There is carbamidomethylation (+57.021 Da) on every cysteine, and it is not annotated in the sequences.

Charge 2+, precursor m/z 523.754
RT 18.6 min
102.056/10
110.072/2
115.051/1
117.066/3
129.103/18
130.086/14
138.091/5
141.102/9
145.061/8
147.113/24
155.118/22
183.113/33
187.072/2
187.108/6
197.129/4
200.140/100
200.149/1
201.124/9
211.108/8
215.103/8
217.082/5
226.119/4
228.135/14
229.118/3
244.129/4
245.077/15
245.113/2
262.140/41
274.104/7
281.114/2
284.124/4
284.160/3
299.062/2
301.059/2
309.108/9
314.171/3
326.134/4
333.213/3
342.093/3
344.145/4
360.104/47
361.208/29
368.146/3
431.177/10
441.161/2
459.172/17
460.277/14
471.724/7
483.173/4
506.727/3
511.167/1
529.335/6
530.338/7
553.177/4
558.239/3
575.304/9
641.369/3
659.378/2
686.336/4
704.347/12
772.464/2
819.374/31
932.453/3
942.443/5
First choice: NLDEDVVDK
Probability: 0.99
Other candidates: none
PTMs: none
Elemental formula: C43H71N11O19
Bonds covered: 8 of 8
Source protein: Sulfotransferase 1C2 (Sult1c2, Q9D939)
Location: 215-223
Order not fixed by the main ion series: none
Fragment assignments: E immonium at 102.056; y1-H2O+ at 129.103; y1-NH3+ at 130.086; y1+ at 147.113; internal DV-CO at 187.108; a2+ at 200.140; internal LD-CO at 201.124; b2-NH3+ at 211.108; internal DV at 215.103; internal DE-CO at 217.082; b2+ at 228.135; internal LD at 229.118; y2-H2O+ at 244.129; internal DE at 245.077; y2-NH3+ at 245.113; y2+ at 262.140; internal DVV at 314.171; b3-NH3+ at 326.134; internal DED-H2O at 342.093; internal EDV at 344.145; internal DED at 360.104; y3+ at 361.208; internal DEDV at 459.172; y4+ at 460.277; y5+ at 575.304; y6-H2O+ at 686.336; y6+ at 704.347; y7+ at 819.374; y8+ at 932.453

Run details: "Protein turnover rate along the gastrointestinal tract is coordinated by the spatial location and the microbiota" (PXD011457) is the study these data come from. Material from Mus musculus was analysed. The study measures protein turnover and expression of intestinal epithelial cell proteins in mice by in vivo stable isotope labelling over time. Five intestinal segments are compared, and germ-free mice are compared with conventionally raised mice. Conditions of this sample: fraction: SAX fraction pH 3. For digestion, trypsin was used. Fragmented using HCD.